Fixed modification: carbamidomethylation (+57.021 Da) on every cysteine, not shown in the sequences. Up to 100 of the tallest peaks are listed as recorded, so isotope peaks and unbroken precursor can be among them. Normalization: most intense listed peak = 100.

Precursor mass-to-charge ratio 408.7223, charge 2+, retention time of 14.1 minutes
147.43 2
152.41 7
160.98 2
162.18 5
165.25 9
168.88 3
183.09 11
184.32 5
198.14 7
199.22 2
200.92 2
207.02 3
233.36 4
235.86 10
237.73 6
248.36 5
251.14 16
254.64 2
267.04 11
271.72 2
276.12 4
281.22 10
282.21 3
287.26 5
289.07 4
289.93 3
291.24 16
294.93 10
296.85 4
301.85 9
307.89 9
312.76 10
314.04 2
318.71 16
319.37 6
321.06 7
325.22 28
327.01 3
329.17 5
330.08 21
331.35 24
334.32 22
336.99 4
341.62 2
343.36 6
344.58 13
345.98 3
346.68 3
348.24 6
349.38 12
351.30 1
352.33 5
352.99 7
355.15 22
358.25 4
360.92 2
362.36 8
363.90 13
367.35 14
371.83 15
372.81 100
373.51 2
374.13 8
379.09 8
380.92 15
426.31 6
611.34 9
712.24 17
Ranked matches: unknown
Observed mass: 815.430 Da

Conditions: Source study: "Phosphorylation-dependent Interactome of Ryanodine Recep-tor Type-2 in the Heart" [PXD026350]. Sampled organism(s): Mus musculus. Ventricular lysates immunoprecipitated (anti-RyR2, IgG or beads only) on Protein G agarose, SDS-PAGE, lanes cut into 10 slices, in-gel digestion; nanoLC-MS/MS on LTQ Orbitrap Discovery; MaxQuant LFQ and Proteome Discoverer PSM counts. The sample: material: heart ventricle lysate. The peptides come from proteins digested with trypsin. Mass spectrometer: LTQ Orbitrap Discovery. Fragmentation method: CID. The fragment scans are low resolution (about ±0.5 m/z).